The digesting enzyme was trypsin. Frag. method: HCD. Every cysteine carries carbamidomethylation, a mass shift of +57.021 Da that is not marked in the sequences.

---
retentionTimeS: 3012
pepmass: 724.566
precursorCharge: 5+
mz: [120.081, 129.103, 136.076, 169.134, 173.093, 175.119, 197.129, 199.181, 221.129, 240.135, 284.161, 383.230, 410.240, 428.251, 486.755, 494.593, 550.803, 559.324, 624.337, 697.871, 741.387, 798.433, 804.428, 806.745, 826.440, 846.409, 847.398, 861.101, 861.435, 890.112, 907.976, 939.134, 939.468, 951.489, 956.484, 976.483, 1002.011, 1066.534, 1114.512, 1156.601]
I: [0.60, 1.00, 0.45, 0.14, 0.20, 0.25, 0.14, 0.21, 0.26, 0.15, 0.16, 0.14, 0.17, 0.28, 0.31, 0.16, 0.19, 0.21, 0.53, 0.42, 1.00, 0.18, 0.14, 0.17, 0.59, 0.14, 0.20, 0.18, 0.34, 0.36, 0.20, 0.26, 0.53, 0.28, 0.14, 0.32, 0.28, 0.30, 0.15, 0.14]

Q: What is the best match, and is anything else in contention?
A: AEKVTFQFSYGTKETSYGLSFFKPRPGNFER (prob. 99%)

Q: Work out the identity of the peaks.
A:
175.119  y1
486.755  y8 2+
550.803  y9 2+
624.337  y10 2+
697.871  y11 2+
741.387  y12 2+
494.593  y12 3+
826.440  y14 2+
907.976  y15 2+
1002.011  y17 2+
1066.534  y18 2+
806.745  y21 3+
861.101  y22 3+
890.112  y23 3+
939.134  y24 3+
428.251  b4
804.428  b7
951.489  b8
410.240  b4-H2O
173.093  a2
120.081  imm F
136.076  imm Y
861.435  y22 3+ isotope
939.468  y24 3+ isotope